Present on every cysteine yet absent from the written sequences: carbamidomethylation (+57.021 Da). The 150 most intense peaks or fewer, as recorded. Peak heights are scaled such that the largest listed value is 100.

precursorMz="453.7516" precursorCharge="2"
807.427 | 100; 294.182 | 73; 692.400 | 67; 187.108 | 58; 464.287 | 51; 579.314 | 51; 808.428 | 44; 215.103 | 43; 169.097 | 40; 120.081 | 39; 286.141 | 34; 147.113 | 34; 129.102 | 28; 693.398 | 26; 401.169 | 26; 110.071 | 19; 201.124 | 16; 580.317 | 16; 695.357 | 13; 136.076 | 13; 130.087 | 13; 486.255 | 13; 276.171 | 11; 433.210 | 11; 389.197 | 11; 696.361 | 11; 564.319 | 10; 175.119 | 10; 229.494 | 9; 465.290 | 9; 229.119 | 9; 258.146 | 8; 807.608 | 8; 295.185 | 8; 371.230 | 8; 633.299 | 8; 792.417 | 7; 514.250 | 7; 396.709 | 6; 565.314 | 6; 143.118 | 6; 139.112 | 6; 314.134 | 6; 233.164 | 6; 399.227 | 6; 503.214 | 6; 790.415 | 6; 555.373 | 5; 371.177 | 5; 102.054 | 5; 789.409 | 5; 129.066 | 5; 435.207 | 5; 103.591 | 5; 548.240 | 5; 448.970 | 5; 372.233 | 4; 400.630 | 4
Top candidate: VDIDGLFK
Confidence in the match: very strong
Other possibilities: none close
Modified residues: none; Formula: C42H67N9O13; Monoisotopic mass: 905.4858 Da; Precursor mass error: +3.1 ppm; Backbone bonds with an ion: 6 of 7; Observed mass: 905.489 Da; Order taken from the database: G5-L6
Explained peaks: 147.113 is y1 +K; 294.182 is y2 +F; 464.287 is y4 +GL; 579.314 is y5 +D; 692.400 is y6 +I; 807.427 is y7 +D; 215.103 is b2 +VD; 129.102 is y1-18; 130.087 is y1-17; 276.171 is y2-18; 789.409 is y7-18; 187.108 is a2; 201.124 is int. DI-28; 229.119 is int. DI; 286.141 is int. IDG; 399.227 is int. IDGL; 401.169 is int. DIDG; 433.210 is int. DGLF; 120.081 is immonium F; 295.185 is y2 isotope; 465.290 is y4 isotope; 580.317 is y5 isotope; 693.398 is y6 isotope; 808.428 is y7 isotope

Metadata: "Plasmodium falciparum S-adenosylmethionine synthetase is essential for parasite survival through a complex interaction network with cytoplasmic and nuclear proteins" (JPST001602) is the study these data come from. Experimental condition: organism: Plasmodium falciparum; strain: NF54; extract: streptavidin pull-down of biotinylated proteins; method: nanoLC-MS/MS Orbitrap Exploris 480 DDA positive mode. Protease used: trypsin. Peptide fragmentation: HCD.